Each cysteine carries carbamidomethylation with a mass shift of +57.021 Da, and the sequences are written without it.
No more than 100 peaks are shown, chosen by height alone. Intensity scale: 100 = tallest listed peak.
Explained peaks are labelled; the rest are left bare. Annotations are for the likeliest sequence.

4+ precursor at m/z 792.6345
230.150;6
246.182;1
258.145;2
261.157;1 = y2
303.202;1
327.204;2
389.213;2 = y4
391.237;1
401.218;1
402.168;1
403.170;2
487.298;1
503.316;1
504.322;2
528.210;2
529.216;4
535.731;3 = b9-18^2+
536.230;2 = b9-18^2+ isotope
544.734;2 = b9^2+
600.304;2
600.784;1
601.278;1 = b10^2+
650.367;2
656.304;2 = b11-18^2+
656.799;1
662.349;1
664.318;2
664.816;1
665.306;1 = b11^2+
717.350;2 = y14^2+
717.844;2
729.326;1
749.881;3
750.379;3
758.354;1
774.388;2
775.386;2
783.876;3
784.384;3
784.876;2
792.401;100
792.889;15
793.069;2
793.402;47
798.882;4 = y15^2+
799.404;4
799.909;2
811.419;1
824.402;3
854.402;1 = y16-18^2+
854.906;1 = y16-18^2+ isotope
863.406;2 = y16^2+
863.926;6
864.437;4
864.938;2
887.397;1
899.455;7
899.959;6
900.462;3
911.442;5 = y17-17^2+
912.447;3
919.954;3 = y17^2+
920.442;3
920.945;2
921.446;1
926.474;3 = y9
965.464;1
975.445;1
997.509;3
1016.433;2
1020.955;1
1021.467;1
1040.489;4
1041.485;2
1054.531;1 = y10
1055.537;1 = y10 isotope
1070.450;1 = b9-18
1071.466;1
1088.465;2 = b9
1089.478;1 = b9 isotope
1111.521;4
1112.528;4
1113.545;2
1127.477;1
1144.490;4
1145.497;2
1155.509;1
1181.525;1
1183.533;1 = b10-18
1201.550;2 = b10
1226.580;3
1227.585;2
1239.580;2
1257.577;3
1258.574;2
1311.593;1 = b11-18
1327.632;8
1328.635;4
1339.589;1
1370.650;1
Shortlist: {"ETEPHHELDLQLEYGQGHQGGYFLGANK": 0.90}
Mods: none
Explained intensity: 12%
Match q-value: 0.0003
Source protein: Isoform 3 of Mitogen-activated protein kinase kinase kinase kinase 3 (MAP4K3, Q8IVH8-3)
Protein positions: 345-372
Residues the ladder does not order: E1-D9, G15-H18, G20-L24, G25-A26, N27-K28

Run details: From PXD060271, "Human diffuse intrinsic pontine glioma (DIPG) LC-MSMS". The sample analysed here came from Homo sapiens. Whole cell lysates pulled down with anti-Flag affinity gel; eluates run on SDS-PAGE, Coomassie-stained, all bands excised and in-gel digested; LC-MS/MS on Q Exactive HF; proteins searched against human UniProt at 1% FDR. The sample: material: cells; extract: anti-Flag immunoprecipitation. The digestion used trypsin. Acquisition: HCD on Q Exactive HF.